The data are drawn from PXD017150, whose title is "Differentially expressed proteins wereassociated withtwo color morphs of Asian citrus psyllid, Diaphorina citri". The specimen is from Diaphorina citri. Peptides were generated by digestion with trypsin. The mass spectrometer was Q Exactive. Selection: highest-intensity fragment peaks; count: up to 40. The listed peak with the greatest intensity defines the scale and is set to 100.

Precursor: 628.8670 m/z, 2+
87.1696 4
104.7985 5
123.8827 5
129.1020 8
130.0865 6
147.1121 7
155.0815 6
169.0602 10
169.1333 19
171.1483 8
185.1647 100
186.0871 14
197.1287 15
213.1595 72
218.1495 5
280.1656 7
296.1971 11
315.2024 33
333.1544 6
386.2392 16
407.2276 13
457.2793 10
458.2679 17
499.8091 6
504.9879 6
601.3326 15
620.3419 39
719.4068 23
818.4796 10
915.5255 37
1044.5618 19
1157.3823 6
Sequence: IVEPVVYAAPAK
Estimated confidence: 99%
Could also be: none
Modified residues: none | Molecular formula: C60H97N13O16 | Precursor mass error: +1.4 ppm | Share of listed intensity explained: 82% | Source protein: Cuticle protein 12.5-like isoform X1 (LOC103514025, A0A1S3D9B9) | Position in protein: 131-142 | Observed mass: 1255.719 Da | Stretches of unproven order: I1-V2
Peak identities: 129.1020 y1-H2O, 130.0865 y1-NH3, 147.1121 y1, 169.1333 int. PV-CO, 185.1647 a2, 197.1287 int. PV, 213.1595 b2, 218.1495 y2, 296.1971 int. PVV, 315.2024 y3, 386.2392 y4, 457.2793 y5, 458.2679 y9²⁺, 601.3326 int. PVVYAA, 620.3419 y6, 719.4068 y7, 818.4796 y8, 915.5255 y9, 1044.5618 y10